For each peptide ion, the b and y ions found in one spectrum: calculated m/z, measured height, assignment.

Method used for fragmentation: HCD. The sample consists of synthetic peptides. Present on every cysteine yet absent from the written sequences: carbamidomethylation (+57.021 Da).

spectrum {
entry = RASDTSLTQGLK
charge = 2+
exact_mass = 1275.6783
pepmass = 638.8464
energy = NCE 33
    (1017.4960, 999) = b10+
    (147.1128, 816) = y1+
    (317.2183, 637) = y3+
    (430.2045, 579) = b4+
    (509.2516, 543) = b10++
    (731.3682, 516) = b7+
    (1130.5801, 474) = b11+
    (832.4159, 446) = b8+
    (960.4745, 403) = b9+
    (260.1969, 329) = y2+
    (618.2842, 262) = b6+
    (546.3246, 207) = y5+
    (847.4883, 164) = y8+
    (416.7116, 140) = b8++
    (445.2769, 119) = y4+
    (531.2521, 63) = b5+
    (1120.5845, 54) = y11+
    (746.4407, 36) = y7+
    (659.4086, 35) = y6+
    (366.1878, 35) = b7++
    (480.7409, 24) = b9++
}

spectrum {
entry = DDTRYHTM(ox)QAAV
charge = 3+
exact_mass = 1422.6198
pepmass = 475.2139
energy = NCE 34
    (582.7405, 999) = b9++
    (118.0863, 553) = y1+
    (518.7113, 485) = b8++
    (618.2591, 401) = b10++
    (445.1936, 147) = b7++
    (189.1234, 110) = y2+
    (788.3322, 79) = b6+
    (394.6697, 63) = b6++
    (488.2100, 36) = b4+
    (651.2733, 28) = b5+
    (889.3799, 27) = b7+
    (1036.4153, 21) = b8+
    (231.0612, 15) = b2+
    (468.7158, 14) = y8++
}

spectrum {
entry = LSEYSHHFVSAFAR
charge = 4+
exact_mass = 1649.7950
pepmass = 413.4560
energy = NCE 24
    (393.2245, 999) = y3+
    (551.2936, 979) = y5+
    (246.1561, 612) = y2+
    (513.2443, 565) = y13+++
    (661.3254, 547) = y11++
    (464.2616, 450) = y4+
    (501.2274, 406) = b8++
    (594.2776, 251) = b10++
    (197.1159, 215) = y3++
    (550.7616, 208) = b9++
    (427.6932, 190) = b7++
    (854.3792, 184) = b7+
    (175.1190, 170) = y1+
    (579.7938, 135) = y10++
    (201.1234, 121) = b2+
    (650.3621, 113) = y6+
    (536.2778, 110) = y9++
    (629.7962, 78) = b11++
    (467.7483, 74) = y8++
    (797.4304, 71) = y7+
    (441.2194, 59) = y11+++
    (396.5208, 49) = b10+++
    (934.4894, 42) = y8+
    (276.1505, 38) = y5++
    (725.8467, 37) = y12++
    (232.6344, 36) = y4++
    (1001.4476, 29) = b8+
    (484.2336, 24) = y12+++
    (717.3203, 22) = b6+
    (330.1660, 20) = b3+
    (367.5102, 15) = b9+++
    (334.4874, 13) = b8+++
    (399.2189, 11) = y7++
    (420.1999, 9) = b11+++
    (325.6847, 8) = y6++
}